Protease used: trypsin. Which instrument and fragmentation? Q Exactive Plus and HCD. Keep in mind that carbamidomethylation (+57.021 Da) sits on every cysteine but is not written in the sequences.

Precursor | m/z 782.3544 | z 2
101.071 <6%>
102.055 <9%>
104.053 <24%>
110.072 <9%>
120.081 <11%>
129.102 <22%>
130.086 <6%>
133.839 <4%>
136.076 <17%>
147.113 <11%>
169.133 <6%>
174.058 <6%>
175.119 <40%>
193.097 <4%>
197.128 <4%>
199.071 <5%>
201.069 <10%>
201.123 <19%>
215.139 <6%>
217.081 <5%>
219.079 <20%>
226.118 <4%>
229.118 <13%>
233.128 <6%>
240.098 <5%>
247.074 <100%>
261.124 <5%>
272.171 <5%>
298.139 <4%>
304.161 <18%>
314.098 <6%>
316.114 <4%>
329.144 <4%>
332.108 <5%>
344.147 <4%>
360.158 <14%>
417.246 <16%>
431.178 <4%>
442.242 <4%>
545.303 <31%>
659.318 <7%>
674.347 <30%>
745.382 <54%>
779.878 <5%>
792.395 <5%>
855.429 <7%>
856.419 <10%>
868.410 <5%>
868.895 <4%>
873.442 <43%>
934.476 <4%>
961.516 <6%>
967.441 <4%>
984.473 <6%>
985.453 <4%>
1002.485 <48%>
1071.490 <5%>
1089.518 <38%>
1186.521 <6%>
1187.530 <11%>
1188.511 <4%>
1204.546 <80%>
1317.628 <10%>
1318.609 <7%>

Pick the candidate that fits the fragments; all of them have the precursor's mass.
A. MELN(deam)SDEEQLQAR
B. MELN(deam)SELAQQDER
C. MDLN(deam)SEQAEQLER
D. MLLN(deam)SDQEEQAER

The answer is MDLN(deam)SEQAEQLER, option C. Number of matched b and y ions: 2 for A, 2 for B, 14 for C and 2 for D.

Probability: 99%
Annotation:
101.071	Imm-Q
102.055	Imm-E
104.053	Imm-M
175.119	y1
199.071	internal SE-18
201.123	internal DL-28
217.081	internal SE
219.079	a2
229.118	internal DL
247.074	b2
304.161	y2
314.098	internal N(deam)SE-18
329.144	internal EQA
332.108	internal N(deam)SE
344.147	internal DLN(deam)
360.158	b3
417.246	y3
431.178	internal DLN(deam)S
545.303	y4
659.318	y11^2
674.347	y5
745.382	y6
855.429	y7-18
856.419	y7-17
873.442	y7
984.473	y8-18
985.453	y8-17
1002.485	y8
1089.518	y9
1204.546	y10
1317.628	y11